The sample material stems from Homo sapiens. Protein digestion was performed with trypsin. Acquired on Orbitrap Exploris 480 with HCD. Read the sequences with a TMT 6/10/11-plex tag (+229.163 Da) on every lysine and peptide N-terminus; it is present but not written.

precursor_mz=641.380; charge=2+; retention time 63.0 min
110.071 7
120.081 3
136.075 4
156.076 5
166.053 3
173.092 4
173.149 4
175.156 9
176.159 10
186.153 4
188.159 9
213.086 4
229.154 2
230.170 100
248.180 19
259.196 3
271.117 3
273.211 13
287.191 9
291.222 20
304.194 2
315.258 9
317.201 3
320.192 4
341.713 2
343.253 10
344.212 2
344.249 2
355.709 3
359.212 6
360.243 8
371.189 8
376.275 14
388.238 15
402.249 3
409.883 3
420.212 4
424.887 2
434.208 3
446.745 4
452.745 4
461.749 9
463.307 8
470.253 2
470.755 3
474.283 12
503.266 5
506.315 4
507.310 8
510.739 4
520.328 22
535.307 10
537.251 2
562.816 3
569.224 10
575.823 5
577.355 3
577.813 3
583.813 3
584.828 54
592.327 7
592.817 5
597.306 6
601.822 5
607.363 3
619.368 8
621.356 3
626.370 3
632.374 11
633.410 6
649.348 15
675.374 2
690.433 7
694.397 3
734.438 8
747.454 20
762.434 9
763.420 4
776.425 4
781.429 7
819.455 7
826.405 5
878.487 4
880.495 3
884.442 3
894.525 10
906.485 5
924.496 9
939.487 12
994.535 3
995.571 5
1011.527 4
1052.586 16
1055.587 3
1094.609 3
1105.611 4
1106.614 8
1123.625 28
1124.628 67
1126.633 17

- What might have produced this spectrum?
  GTFGGLGSK, very strong, 99%

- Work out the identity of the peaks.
  120.081,immonium F
230.170,whole tag
259.196,a1+
287.191,b1+
360.243,a2+
376.275,y1+
388.238,b2+
463.307,y2+
507.310,a3+
520.328,y3+
535.307,b3+
592.327,b4+
621.356,a5+
632.374,precursor-H2O++
633.410,y4+
649.348,b5+
690.433,y5+
734.438,a6+
747.454,y6+
762.434,b6+
819.455,b7+
878.487,a8+
894.525,y7+
906.485,b8+
995.571,y8+

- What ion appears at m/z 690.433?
  Peak at m/z 690.433, assigned y5+: the last 5 residues (GLGSK), charge 1+.

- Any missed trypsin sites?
  No site was missed.